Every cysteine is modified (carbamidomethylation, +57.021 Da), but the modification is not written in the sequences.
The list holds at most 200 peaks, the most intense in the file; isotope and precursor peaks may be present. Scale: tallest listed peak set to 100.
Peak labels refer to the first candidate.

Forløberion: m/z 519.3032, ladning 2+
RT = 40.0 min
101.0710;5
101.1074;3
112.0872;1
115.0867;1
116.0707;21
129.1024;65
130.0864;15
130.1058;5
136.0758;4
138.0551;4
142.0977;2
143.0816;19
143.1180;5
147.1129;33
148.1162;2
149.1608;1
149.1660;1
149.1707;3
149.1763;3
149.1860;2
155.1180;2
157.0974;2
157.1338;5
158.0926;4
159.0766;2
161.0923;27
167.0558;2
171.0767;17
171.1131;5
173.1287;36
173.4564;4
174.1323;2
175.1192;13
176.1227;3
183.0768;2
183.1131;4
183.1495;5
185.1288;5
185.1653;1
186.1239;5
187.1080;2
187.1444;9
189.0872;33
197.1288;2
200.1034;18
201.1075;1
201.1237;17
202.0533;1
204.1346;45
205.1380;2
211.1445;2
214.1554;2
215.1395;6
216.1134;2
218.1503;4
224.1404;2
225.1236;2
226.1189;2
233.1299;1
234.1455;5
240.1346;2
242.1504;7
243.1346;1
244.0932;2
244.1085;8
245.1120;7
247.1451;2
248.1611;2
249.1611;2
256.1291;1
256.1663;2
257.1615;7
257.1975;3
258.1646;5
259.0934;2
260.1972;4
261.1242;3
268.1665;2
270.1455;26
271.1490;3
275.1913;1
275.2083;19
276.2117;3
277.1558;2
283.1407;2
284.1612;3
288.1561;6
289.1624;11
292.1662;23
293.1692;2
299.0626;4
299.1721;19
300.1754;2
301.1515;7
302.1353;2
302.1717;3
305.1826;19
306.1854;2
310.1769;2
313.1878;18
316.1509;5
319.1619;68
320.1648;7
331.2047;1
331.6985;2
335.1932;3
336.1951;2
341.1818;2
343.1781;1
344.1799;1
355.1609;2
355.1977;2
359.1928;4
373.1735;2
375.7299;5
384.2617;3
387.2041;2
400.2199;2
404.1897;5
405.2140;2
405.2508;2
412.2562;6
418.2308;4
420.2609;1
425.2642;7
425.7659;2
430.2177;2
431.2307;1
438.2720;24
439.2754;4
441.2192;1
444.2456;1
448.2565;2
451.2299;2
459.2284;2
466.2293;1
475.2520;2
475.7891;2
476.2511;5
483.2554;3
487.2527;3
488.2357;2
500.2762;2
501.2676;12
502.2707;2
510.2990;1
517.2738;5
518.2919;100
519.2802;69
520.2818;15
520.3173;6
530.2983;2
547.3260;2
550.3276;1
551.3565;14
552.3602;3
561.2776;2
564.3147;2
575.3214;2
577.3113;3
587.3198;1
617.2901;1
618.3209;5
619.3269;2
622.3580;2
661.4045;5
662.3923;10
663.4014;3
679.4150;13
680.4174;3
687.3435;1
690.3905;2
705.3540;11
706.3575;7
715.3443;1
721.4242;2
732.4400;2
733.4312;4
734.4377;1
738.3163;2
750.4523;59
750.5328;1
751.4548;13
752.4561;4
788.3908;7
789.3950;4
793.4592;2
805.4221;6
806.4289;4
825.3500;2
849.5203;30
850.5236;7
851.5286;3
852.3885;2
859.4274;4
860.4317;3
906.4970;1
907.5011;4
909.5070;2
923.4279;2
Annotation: y_1+ +K (147.1129), y_2+ +K (275.2083), y_3+ +Y (438.2720), y_4+ +I (551.3565), y_5+ +Q (679.4150), y_6+ +A (750.4523), y_6++ (375.7299), y_7+ +V (849.5203), y_7++ (425.2642), y_8++ +T (475.7891), b_2+ +ST (189.0872), b_3+ +V (288.1561), b_4+ +A (359.1928), b_5+ +Q (487.2527), y_1-H2O+ (129.1024), y_1-NH3+ (130.0864), y_2-H2O+ (257.1975), y_3-H2O+ (420.2609), y_5-NH3+ (662.3923), y_5-NH3++ (331.6985), y_6-NH3+ (733.4312), b_2-H2O+ (171.0767), b_3-H2O+ (270.1455), b_4-H2O+ (341.1818), a_2+ (161.0923), precursor-H2O++ (510.2990), internal-VAQ (299.1721), internal-AQI (313.1878), internal-TVAQ (400.2199), internal-QIY (405.2140), internal-IYK (405.2508), internal-VAQI (412.2562), internal-AQIY (476.2511), imm(Q) (101.0710), imm(K) (101.1074), imm(Y) (136.0758), y_1-H2O+ isotope (130.1058), y_1+ isotope (148.1162), b_3-H2O+ isotope (271.1490), y_2+ isotope (276.2117), internal-VAQ isotope (300.1754), y_7++ isotope (425.7659), y_3+ isotope (439.2754), y_4+ isotope (552.3602), y_5-NH3+ isotope (663.4014), y_5+ isotope (680.4174), y_6-NH3+ isotope (734.4377), y_6+ isotope (751.4548), y_6+ 2nd isotope (752.4561), y_7+ isotope (850.5236), y_7+ 2nd isotope (851.5286)
Possible identities:
* STVAQIYKK	99%
PTMs: none
Intensity explained: 39%
Bond coverage: 8 of 8
Organism: Fusobacterium nucleatum
Neutral mass: 1036.592 Da
Likely interfering peptide: IAM(ox)STLDGGR [z=2] - y_1+ (175.1192), b_2+ (185.1288), y_3+ (289.1624), y_4+ (404.1897), y_5+ (517.2738), y_6+ (618.3209), y_7+ (705.3540), y_8+ (852.3885), y_9+ (923.4279)

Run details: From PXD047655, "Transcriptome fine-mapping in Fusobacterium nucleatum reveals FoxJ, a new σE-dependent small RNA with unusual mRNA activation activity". The sample material stems from Fusobacterium nucleatum subsp. nucleatum ATCC 23726. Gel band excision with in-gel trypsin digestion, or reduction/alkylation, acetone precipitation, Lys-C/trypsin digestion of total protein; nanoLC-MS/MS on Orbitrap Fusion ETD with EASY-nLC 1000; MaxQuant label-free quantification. Recorded for this sample: strain: ATCC 23726; material: cells; genome: NZ_CP028109.1. Proteins were digested with trypsin. Precursors were fragmented using HCD; instrument: Orbitrap Fusion.